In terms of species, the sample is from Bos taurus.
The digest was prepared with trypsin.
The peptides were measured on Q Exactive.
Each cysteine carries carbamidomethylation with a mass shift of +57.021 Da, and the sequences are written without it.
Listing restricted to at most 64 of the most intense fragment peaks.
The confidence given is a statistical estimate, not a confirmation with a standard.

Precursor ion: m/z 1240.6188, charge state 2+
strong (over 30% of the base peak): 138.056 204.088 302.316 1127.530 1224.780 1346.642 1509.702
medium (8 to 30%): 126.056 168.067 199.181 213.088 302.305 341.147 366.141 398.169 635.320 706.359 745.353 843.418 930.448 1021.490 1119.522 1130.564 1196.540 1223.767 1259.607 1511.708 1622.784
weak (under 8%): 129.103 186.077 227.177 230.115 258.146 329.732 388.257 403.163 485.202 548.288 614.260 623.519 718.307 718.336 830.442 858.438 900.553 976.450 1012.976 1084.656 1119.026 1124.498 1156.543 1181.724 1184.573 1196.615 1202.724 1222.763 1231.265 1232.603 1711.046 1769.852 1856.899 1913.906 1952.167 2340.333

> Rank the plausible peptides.
LLPDQGSFLYSESLSHASCLQK
Probability correct: 0.99

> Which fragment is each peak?
129.103 → y1-H2O
199.181 → a2
213.088 → internal-PD
227.177 → b2
258.146 → y2-NH3
341.147 → internal-PDQ
388.257 → y3
398.169 → internal-PDQG
485.202 → internal-PDQGS
548.288 → y4
635.320 → y5
706.359 → y6
830.442 → a8
843.418 → y7
858.438 → b8
930.448 → y8
1012.976 → y18-NH3++
1021.490 → y18++
1119.026 → y20-NH3++
1119.522 → y20-NH3++ M+1
1127.530 → y20++
1130.564 → y10
1259.607 → y11
1346.642 → y12
1509.702 → y13
1622.784 → y14
1769.852 → y15
1856.899 → y16
1913.906 → y17

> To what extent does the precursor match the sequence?
The calculated m/z is 1240.6099, so the error is +7.1 ppm.

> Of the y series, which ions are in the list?
y3, y4, y5, y6, y7, y8, y10, y11, y12, y13, y14, y15, y16, y17, y18 and y20.

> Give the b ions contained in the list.
b2 and b8.

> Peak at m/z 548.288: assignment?
For m/z 548.288, the assignment is y4: the last 4 residues (CLQK), charge 1+.